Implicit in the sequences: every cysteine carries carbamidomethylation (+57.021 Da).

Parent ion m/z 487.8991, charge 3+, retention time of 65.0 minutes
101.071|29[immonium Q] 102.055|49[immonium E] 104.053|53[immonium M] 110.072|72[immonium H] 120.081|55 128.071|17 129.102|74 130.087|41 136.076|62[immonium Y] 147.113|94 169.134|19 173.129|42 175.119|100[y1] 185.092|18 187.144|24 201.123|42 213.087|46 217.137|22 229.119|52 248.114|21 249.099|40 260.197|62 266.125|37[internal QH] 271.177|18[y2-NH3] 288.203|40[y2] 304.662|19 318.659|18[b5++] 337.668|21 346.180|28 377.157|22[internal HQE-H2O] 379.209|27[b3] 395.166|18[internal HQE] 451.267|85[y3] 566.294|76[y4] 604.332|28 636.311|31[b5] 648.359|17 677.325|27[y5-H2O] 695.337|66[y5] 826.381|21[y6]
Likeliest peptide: LQHQEMEDYLR, 0.99
Theoretical neutral mass: 1460.6718 Da; Precursor mass error: +2.5 ppm; Backbone bonds with an ion: 7 of 10; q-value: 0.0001; Protein match: Cytochrome c oxidase assembly protein COX14 (CELE_T07A9.15, A2V8C7); Protein positions: 44-54; Species: Caenorhabditis elegans; Residues the ladder does not order: L1-H3, Q4-E5

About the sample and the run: Organisms in this study: Caenorhabditis elegans and Homo sapiens. The enzyme used for digestion was trypsin. Instrument used: Q Exactive HF. Fragmentation used: HCD.